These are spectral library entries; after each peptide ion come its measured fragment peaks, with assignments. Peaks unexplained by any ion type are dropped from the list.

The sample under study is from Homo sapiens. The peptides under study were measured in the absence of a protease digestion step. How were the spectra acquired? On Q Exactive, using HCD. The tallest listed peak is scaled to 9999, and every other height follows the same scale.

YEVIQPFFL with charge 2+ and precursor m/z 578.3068
84.045, 576 <immonium E-H2O>
86.097, 4572 <immonium L/I>
102.055, 756 <immonium E>
120.081, 9999 <immonium F>
132.102, 1844 <y1>
136.076, 1056 <immonium Y>
265.118, 564 <a2>
279.170, 2301 <y2>
293.113, 1919 <b2>
341.217, 350 <int VIQ>
392.183, 1875 <b3>
505.265, 567 <b4>
523.293, 853 <y4>
633.325, 1452 <b5>
730.371, 465 <b6>
Posterior probability: 99%

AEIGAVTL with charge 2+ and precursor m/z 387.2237
72.081, 2780 <immonium V>
74.061, 5400 <immonium T>
86.097, 9999 <immonium L/I>
102.055, 616 <immonium E>
132.102, 7821 <y1>
171.113, 402 <int IG>
173.092, 2135 <a2>
201.087, 2578 <b2>
201.123, 773 <int VT>
215.139, 820 <y2-H2O>
228.135, 465 <int GAV>
233.149, 4008 <y2>
242.151, 1120 <int IGA>
314.171, 370 <b3>
329.182, 422 <int GAVT>
341.216, 371 <int IGAV>
353.181, 476 <b4-H2O>
371.191, 571 <b4>
513.302, 579 <a6>
541.296, 411 <b6>
Posterior probability: 99%

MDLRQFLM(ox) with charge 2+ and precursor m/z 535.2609
84.045, 343 <immonium Q-NH3>
86.097, 8383 <immonium L/I>
101.071, 352 <immonium Q>
102.055, 583 <y1-CH4SO>
104.053, 3977 <immonium M>
120.081, 1662 <immonium F>
166.053, 9999 <y1>
215.139, 771 <y2-CH4SO>
219.080, 655 <a2>
247.075, 1333 <b2>
279.138, 2191 <y2>
503.264, 1307 <prec-CH4SO^2>
516.257, 676 <b4>
545.320, 972 <int LRQF>
644.319, 900 <b5>
710.369, 1042 <y5>
759.450, 568 <y6-CH4SO>
763.391, 951 <a6>
791.386, 3557 <b6>
823.454, 1661 <y6>
874.478, 773 <y7-CH4SO>
876.475, 2106 <a7>
904.470, 3942 <b7>
938.478, 1930 <y7>
Posterior probability: 99%

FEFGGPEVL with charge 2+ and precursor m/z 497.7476
70.066, 1771 <immonium P>
72.082, 8676 <immonium V>
84.045, 371 <immonium E-H2O>
86.097, 9999 <immonium L/I>
102.055, 829 <immonium E>
120.081, 3403 <immonium F>
132.102, 5786 <y1>
227.103, 1294 <int PE>
229.119, 404 <int EV>
231.170, 1258 <y2>
249.124, 725 <a2>
277.119, 1050 <b2>
284.124, 454 <int GPE>
326.171, 489 <int PEV>
341.145, 569 <int GGPE>
538.228, 783 <b5>
635.279, 337 <b6>
746.312, 408 <b7-H2O>
764.324, 1238 <b7>
Posterior probability: 95%

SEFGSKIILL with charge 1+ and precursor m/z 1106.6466
84.081, 980 <immonium K-NH3>
86.097, 1486 <immonium L/I>
120.081, 922 <immonium F>
216.134, 780 <int SK>
217.082, 507 <b2>
273.156, 725 <int GSK>
364.150, 516 <b3>
420.225, 1149 <int FGSK>
421.172, 580 <b4>
468.354, 604 <int KIIL>
490.194, 945 <b5-H2O>
508.204, 1858 <b5>
599.450, 633 <y5>
618.292, 708 <b6-H2O>
636.298, 2715 <b6>
721.388, 869 <a7>
731.372, 2865 <b7-H2O>
749.382, 9999 <b7>
834.472, 1032 <a8>
844.456, 1072 <b8-H2O>
862.467, 8422 <b8>
890.573, 694 <y8>
947.559, 619 <a9>
975.552, 5064 <b9>
1088.639, 770 <prec-H2O>
Posterior probability: 99%

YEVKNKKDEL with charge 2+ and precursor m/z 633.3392
132.103, 1294 <y1>
136.076, 4411 <immonium Y>
228.171, 1496 <int VK>
243.132, 2225 <y2-H2O>
245.077, 1447 <int DE>
265.118, 5858 <a2>
293.113, 9999 <b2>
309.153, 3542 <b5-NH3^2>
392.182, 601 <b3>
437.754, 692 <y7^2>
445.759, 1266 <b7^2>
487.288, 8574 <y8^2>
503.273, 1548 <b8^2>
504.270, 769 <y4>
542.801, 1498 <y9-H2O^2>
551.809, 2163 <y9^2>
558.792, 656 <b9-H2O^2>
567.794, 6271 <b9^2>
624.342, 2306 <prec-H2O^2>
746.404, 4486 <y6>
874.495, 3300 <y7>
890.510, 1095 <b7>
973.567, 3217 <y8>
1005.532, 1383 <b8>
Posterior probability: 99%